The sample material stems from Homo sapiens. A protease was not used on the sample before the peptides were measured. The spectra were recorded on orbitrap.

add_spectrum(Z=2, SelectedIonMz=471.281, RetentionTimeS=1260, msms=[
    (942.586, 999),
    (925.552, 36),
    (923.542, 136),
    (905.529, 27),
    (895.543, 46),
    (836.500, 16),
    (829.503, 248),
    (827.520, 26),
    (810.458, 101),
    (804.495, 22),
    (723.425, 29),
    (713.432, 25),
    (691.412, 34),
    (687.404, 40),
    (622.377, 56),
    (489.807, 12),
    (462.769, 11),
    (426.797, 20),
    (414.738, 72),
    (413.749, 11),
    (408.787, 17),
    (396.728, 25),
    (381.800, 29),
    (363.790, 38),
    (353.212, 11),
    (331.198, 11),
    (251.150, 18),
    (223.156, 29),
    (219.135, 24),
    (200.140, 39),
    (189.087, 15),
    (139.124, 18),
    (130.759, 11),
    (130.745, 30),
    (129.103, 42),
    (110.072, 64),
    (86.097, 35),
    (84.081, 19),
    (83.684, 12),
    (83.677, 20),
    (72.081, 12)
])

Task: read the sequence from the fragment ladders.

The precursor at m/z 471.281 with charge 2+ has a neutral mass of 940.547 Da.

y fragments, read from the C-terminus, starting with one water and one proton (19.018):
y2 219.135: +200.117 = maybe L/I + S, or T + V; order not shown
y 691.412: +472.277 = a stretch that the mass alone does not identify
y 804.495: +113.083 = L/I
From the end of the y ladder to the whole peptide (MH+): 137.06 = H

b ladder as read from the N-terminus, with a proton (1.007) as the base:
b2 251.150: +250.143 = maybe H + L/I; order not shown
b 622.377: +371.227 = a stretch that the mass alone does not identify
b 723.425: +101.048 = T
b 810.458: +87.033 = S
Difference between MH+ less water and the last b ion: 113.09 = L/I

Combined: HL<gap 371.227>TSL. These steps give only the mass of each gap. I and L are not distinguished.

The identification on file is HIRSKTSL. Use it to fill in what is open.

- RSK: calculated 371.228, observed 371.227
Total: 940.545 Da calculated, 940.547 Da from the precursor.

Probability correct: 99%
Peak annotations: 810.458 b7; 110.072 H immonium; 622.377 b5; 86.097 L/I immonium; 691.412 y6; 223.156 a2; 723.425 b6; 396.728 b7-18^2; 219.135 y2; 804.495 y7; 84.081 K-17 immonium; 251.150 b2; 353.212 b6-18^2; 462.769 precursor-17^2